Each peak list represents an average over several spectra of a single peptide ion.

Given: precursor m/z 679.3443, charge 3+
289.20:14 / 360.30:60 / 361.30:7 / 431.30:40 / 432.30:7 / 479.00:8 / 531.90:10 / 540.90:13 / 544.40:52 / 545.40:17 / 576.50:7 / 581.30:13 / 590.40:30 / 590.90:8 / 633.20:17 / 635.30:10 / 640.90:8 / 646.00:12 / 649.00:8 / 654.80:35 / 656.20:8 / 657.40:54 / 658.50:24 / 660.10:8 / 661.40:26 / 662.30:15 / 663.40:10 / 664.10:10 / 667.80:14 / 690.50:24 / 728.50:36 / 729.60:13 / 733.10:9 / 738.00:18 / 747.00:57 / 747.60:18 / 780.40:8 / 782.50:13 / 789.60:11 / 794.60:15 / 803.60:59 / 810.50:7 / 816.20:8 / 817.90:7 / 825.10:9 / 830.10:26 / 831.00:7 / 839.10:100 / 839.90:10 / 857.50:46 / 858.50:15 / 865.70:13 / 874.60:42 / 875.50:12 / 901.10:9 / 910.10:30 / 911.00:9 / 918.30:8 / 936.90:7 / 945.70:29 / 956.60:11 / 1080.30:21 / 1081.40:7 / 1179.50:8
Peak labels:
ion	m/z
b16^2	839.10
y4	360.30
b15^2	803.60
y7	657.40
y6	544.40
y9	857.50
b17^2	874.60
y5	431.30
y8	728.50
b12^2	654.80
b18^2	910.10
b11^2	590.40
b19^2	945.70
b16-H2O^2	830.10
y7+i	658.50
b13^2	690.50
y6+i	545.40
y9+i	858.50
b15-H2O^2	794.60
y3	289.20
b10^2 or y16^3	540.90
y8+i	729.60
b11-H2O^2	581.30
b12-H2O^2	646.00
y10	956.60
b10-H2O^2	531.90
b18-H2O^2	901.10
b11	1179.50
y10^2	479.00
y16^2	810.50
y4+i	361.30
y5+i	432.30
Peptide matches:
- AETDKDFDSAVEAIIAAAAK (99%)
PTMs: none; Molecular formula: C88H142N22O33; Theoretical neutral mass: 2035.0110 Da; Bonds covered: 11 of 19; Protein match: Probable proline dehydrogenase, mitochondrial (SPCC70.03c, O74524); Residues: 347-366; Residues the ladder does not order: A1-D4, K5-A10

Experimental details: Sample source (organism): Schizosaccharomyces pombe. The data were collected using CID fragmentation. Fragment tolerance: 0.5 m/z.